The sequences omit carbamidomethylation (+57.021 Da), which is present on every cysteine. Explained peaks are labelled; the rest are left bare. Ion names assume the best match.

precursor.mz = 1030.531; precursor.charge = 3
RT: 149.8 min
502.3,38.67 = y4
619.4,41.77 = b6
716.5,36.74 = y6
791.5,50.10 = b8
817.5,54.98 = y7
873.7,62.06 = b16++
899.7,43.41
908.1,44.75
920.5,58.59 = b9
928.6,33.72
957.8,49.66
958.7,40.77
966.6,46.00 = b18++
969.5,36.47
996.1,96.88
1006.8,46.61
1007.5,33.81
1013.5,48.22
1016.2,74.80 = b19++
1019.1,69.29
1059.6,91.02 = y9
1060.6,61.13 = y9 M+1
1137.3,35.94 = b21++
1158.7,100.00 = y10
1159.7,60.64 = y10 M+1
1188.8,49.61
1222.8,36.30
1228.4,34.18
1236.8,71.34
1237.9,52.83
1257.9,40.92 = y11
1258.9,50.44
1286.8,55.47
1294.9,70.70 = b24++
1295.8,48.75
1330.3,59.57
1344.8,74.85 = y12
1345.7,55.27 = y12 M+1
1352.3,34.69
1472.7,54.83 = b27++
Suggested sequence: [Gln->pyro-Glu]-QGTLHVGDEIKEINEVSVVNQTVDNLQK (0.90)
Modified residues: cyclisation to pyroglutamate on the N-terminus
Elemental formula: C132H217N37O48
Theoretical neutral mass: 3088.5677 Da
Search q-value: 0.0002
Observed mass: 3088.571 Da
Order not fixed by the main ion series: Q1-V6, G7-D8, I10-V16, N20-Q21, V23-D24, N25-Q27

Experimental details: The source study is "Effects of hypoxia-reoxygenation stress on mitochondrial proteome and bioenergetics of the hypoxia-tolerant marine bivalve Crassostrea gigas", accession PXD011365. Sampled organism(s): Magallana gigas. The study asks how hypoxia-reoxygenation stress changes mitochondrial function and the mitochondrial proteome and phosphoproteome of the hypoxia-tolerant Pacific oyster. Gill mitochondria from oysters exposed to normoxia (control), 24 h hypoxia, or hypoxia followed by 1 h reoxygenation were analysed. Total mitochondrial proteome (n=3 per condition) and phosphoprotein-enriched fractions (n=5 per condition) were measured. Proteolytic enzyme: trypsin. Fragmented using CID. Expect fragment mass errors of up to 0.5 m/z.